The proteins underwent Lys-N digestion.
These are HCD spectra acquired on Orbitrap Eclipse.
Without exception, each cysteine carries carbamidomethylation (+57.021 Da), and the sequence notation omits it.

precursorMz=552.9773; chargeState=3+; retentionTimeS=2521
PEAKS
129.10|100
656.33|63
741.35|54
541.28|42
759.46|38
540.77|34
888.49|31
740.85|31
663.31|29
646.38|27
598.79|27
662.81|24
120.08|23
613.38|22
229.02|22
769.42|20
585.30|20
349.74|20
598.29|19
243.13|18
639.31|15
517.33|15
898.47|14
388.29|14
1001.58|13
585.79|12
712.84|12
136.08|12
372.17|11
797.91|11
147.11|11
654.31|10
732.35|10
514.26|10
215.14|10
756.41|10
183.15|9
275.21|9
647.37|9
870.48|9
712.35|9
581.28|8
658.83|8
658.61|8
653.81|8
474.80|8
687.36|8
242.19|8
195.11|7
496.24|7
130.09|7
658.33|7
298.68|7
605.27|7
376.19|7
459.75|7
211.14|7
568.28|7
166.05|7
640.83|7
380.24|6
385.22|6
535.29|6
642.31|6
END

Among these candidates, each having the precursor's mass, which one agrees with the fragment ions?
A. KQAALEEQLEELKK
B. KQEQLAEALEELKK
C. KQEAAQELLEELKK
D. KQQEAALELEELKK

D

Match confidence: confident
Fragment assignments:
147.11 → y(1)+
275.21 → y(2)+
388.29 → y(3)+
517.33 → y(4)+
646.38 → y(5)+
759.46 → y(6)+
380.24 → y(6)++
888.49 → y(7)+
1001.58 → y(8)+
385.22 → b(3)+
514.26 → b(4)+
585.30 → b(5)+
656.33 → b(6)+
769.42 → b(7)+
898.47 → b(8)+
129.10 → y(1)-H2O+
130.09 → y(1)-NH3+
870.48 → y(7)-H2O+
756.41 → y(13)-NH3++
120.08 → b(2)-H2O++
496.24 → b(4)-H2O+
568.28 → b(5)-NH3+
639.31 → b(6)-NH3+
372.17 → int ELE